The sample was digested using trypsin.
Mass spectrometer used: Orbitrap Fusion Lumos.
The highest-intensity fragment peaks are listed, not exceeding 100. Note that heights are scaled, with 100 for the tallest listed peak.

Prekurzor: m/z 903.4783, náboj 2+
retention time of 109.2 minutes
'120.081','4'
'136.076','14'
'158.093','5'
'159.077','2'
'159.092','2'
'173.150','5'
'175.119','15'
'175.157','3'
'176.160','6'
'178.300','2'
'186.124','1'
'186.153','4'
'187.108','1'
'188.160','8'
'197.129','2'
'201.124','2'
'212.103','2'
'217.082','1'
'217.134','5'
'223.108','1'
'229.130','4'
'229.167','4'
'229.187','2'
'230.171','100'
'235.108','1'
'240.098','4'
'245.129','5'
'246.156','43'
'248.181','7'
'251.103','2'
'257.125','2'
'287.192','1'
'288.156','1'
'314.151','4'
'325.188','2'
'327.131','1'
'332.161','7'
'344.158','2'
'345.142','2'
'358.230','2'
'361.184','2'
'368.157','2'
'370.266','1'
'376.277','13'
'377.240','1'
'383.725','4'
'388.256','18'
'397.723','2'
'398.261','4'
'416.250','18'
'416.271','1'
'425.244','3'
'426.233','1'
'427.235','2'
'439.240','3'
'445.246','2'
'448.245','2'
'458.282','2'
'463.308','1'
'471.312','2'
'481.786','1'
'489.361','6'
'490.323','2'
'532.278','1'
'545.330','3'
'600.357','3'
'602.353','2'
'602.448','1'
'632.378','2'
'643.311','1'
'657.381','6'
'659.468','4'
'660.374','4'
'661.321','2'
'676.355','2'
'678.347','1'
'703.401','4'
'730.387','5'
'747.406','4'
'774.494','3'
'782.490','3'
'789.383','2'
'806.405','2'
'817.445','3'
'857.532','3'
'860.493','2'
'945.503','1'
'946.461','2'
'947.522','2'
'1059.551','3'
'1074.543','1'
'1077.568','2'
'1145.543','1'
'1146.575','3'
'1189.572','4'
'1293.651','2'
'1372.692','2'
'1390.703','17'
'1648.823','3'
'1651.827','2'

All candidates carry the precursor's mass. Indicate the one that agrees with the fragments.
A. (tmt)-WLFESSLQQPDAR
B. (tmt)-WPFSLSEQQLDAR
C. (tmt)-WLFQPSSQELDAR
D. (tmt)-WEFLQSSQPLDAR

It is B, (tmt)-WPFSLSEQQLDAR. Matched b and y ion counts: 5 for A, 14 for B, 5 for C and 5 for D.

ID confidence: confident, 99%
Identified fragments: 175.119 [y1+ +R] | 246.156 [y2+ +A] | 361.184 [y3+ +D] | 730.387 [y6+ +QQL] | 946.461 [y8+ +SE] | 1059.551 [y9+ +L] | 1146.575 [y10+ +S] | 1293.651 [y11+ +F] | 1390.703 [y12+ +P] | 416.250 [b1+ +(tmt)-W] | 660.374 [b3+ +PF] | 747.406 [b4+ +S] | 860.493 [b5+ +L] | 947.522 [b6+ +S] | 158.093 [y1-NH3+] | 229.130 [y2-NH3+] | 344.158 [y3-NH3+] | 1372.692 [y12-H2O+] | 388.256 [a1+] | 632.378 [a3+] | 288.156 [int. SLS] | 314.151 [int. PFS-H2O] | 327.131 [int. SEQ-H2O] | 332.161 [int. PFS] | 345.142 [int. SEQ] | 445.246 [int. PFSL] | 532.278 [int. PFSLS] | 661.321 [int. PFSLSE] | 120.081 [imm. F] | 159.092 [imm. W] | 230.171 [intact tag]